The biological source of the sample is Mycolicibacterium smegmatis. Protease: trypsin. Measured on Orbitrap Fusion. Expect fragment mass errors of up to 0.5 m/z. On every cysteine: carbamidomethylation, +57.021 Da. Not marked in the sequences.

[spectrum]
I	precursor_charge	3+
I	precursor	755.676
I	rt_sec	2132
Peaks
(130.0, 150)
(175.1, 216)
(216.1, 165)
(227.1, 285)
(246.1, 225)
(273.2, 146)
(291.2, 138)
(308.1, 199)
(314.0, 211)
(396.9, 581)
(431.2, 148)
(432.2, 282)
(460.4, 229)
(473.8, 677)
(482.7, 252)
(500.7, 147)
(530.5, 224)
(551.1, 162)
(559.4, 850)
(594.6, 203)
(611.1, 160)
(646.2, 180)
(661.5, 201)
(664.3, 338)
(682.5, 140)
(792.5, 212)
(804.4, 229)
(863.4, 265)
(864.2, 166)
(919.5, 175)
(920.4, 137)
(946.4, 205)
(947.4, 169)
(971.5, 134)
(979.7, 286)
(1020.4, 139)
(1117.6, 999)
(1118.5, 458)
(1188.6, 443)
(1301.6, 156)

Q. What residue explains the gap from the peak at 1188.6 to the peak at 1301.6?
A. With a residue mass of 113.1, leucine or isoleucine (L/I) matches the gap of 113.0.

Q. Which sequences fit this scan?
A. CM[Oxidation]GGEIQATLAPTDDEERQK - 0.99

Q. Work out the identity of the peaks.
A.
1117.6: y9
559.4: y9 2+
396.9: y10 3+ or b7 2+
1118.5: y9 13C
1188.6: y10
664.3: b6
979.7: y18 2+
432.2: b8 2+
863.4: b8
460.4: y7 2+
804.4: y6
530.5: b10-H2O 2+
792.5: b7 or y14-H2O 2+
946.4: b9-H2O
594.6: y10 2+
308.1: b2
646.2: b6-H2O
919.5: y7
864.2: b8 13C
551.1: b5
1301.6: y11
130.0: y1-NH3
431.2: y3
1020.4: y8

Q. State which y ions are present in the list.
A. y3, y6, y7, y8, y9, y10, y11 and y18.

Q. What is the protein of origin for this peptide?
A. Fructose-1,6-bisphosphatase (glpX, I7FJN7), residues 251 to 270.

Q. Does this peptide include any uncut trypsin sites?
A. The chain stayed uncut after R18, which makes 1.